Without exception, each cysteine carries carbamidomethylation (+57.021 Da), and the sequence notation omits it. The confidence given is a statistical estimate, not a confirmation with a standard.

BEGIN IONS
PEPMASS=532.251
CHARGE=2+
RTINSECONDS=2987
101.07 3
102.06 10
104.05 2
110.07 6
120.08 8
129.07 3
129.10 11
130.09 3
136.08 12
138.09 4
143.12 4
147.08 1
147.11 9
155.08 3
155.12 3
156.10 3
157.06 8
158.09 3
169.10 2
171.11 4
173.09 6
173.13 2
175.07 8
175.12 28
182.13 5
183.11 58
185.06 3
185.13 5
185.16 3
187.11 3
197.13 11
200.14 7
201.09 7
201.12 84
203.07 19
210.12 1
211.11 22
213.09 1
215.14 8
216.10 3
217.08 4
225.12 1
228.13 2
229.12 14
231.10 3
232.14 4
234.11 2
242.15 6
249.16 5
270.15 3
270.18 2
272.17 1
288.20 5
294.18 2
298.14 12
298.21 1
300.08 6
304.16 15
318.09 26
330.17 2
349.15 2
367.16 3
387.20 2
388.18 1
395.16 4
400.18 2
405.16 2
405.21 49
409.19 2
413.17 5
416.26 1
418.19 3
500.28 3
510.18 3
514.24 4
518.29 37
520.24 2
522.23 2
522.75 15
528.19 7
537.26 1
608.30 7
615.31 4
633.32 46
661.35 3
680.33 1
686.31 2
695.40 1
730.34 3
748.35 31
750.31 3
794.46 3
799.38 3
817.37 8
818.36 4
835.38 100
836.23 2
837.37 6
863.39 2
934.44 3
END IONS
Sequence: Q[Deamidated]VSDDLTER (confidence 99%)
Modified residues: deamidation on Q1; Elemental formula: C42H70N12O20; Calculated monoisotopic mass: 1062.4829 Da; Explained intensity: 66%; Bonds covered: 7 of 8; Source protein: Prohibitin 1 (PHB1, P35232); Location: 149-157; Protein's organism: Homo sapiens; Measured neutral mass: 1062.487 Da
Fragment annotation:
835.38  y7
201.12  a2
405.21  y3
633.32  y5
518.29  y4
748.35  y6
175.12  y1
318.09  internal-SDD
211.11  b2-H2O
203.07  internal-SD
304.16  y2
229.12  b2
298.14  b3-H2O
197.13  internal-LT-H2O
102.06  a1
215.14  internal-LT
175.07  internal-SD-CO
817.37  y7-H2O
528.19  b5-H2O
300.08  internal-SDD-H2O
413.17  b4-H2O
615.31  y5-H2O
500.28  y4-H2O
187.11  internal-VS
231.10  internal-TE
418.19  y7++
185.06  internal-SD-H2O
730.34  y6-H2O
158.09  y1-NH3
409.19  y7-H2O++
387.20  y3-H2O
330.17  internal-DLT
169.10  internal-VS-H2O
388.18  y3-NH3
213.09  internal-TE-H2O

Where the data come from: The biological source of the sample is Homo sapiens. Recorded for this sample: material: colorectal tissue, microdissected cells (FFPE); clinical group: normal mucosa. The proteins had been digested by trypsin. MS2 fragmentation method: HCD.